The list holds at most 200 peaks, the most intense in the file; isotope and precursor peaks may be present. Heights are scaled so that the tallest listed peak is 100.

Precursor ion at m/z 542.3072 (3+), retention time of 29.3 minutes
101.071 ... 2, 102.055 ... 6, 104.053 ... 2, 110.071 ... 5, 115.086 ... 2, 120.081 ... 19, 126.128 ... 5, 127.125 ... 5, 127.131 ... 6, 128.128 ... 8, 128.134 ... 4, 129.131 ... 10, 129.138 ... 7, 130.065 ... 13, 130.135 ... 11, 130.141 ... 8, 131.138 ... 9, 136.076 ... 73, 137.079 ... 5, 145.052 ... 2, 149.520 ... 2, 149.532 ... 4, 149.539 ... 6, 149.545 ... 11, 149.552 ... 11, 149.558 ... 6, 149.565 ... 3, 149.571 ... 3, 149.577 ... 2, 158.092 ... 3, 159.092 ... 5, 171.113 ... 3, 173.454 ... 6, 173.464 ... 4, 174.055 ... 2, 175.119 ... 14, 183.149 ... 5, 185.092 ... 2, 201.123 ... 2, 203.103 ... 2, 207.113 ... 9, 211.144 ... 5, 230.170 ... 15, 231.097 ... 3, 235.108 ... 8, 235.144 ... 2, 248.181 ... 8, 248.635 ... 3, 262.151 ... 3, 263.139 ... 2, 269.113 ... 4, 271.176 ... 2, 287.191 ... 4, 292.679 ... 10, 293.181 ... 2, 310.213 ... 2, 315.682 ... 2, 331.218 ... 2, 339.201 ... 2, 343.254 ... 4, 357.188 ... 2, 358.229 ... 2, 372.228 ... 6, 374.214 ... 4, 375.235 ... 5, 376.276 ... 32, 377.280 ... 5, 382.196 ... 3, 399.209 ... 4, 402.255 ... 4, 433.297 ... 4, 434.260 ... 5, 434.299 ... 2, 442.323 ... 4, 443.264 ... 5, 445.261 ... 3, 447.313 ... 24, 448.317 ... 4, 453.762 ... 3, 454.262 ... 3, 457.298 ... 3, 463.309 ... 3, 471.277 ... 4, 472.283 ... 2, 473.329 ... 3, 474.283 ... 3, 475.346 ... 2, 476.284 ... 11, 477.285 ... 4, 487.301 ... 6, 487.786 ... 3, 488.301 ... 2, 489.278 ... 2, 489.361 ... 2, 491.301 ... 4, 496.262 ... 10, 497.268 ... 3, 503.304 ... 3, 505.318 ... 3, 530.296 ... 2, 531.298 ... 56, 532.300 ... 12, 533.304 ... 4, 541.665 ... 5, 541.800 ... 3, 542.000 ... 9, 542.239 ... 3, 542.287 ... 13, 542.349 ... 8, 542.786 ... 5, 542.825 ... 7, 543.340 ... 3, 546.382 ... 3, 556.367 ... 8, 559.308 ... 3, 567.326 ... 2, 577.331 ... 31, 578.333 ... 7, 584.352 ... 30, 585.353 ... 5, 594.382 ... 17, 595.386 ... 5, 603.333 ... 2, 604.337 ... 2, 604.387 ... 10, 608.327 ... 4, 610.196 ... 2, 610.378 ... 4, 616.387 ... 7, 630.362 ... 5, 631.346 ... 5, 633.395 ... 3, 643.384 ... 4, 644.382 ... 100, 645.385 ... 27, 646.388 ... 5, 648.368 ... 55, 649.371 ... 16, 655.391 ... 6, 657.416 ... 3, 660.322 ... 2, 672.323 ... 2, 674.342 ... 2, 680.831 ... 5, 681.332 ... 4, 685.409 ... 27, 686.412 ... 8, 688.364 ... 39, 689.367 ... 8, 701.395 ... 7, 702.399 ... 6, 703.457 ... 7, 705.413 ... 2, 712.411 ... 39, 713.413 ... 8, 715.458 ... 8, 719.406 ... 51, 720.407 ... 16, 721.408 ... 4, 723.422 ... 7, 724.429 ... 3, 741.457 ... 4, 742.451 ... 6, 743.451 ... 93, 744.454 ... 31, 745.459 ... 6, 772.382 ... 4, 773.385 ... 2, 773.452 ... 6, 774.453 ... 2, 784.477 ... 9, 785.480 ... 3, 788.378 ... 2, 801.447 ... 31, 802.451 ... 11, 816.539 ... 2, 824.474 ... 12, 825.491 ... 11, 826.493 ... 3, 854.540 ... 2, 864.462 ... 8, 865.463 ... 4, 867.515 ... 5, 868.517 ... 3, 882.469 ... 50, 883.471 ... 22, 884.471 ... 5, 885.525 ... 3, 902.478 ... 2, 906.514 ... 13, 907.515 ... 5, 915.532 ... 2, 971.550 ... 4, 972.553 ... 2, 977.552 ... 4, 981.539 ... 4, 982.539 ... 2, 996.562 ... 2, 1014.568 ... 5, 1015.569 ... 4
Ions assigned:
175.119 y1 +R
375.235 y3 +SL
476.284 y4 +T
577.331 y5 +T
648.368 y6 +A
719.406 y7 +A
882.469 y8 +Y
981.539 y9 +V
331.218 b1 +(+229.16)-T
402.255 b2 +A
531.298 b3 +E
644.382 b4 +I
743.451 b5 +V
906.514 b6 +Y
977.552 b7 +A
158.092 y1-17
271.176 y2-17
630.362 y6-18
631.346 y6-17
315.682 y6-18^2
701.395 y7-18
864.462 y8-18
603.333 y11-18^2
503.304 a3
616.387 a4
715.458 a5
185.092 internal TT-18
201.123 internal SL
203.103 internal TT
207.113 internal YA-28
235.108 internal YA
235.144 internal VY-28
263.139 internal VY
102.055 immonium E
136.076 immonium Y
230.170 intact tag
126.128 reporter
127.125 reporter
127.131 reporter
128.128 reporter
128.134 reporter
129.131 reporter
129.138 reporter
130.135 reporter
130.141 reporter
131.138 reporter
137.079 immonium Y+i
477.285 y4+i
532.300 b3+i
533.304 b3+2i
578.333 y5+i
645.385 b4+i
646.388 b4+2i
649.371 y6+i
702.399 y7-18+i
720.407 y7+i
721.408 y7+2i
744.454 b5+i
745.459 b5+2i
865.463 y8-18+i
883.471 y8+i
884.471 y8+2i
907.515 b6+i
982.539 y9+i
Proposed sequence: (+229.16)-TAEIVYAATTSLR
Estimated probability: 0.99
Modifications: a TMT 6/10/11-plex tag on the N-terminus
Elemental formula: C69[13C]4H122N17[15N]O23
Theoretical neutral mass: 1623.9035 Da
Error: -2.3 ppm
Intensity explained: 53%
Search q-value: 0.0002
Protein's organism: Homo sapiens
Order taken from the database: S11-L12

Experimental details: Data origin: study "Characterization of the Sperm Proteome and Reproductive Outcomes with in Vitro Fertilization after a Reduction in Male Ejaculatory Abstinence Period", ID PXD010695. Taxon: Homo sapiens. The sample: material: sperm from semen; clinical group: normal. Cleavage enzyme: trypsin. Mass spectrometer: Orbitrap Fusion. Fragmentation method: HCD.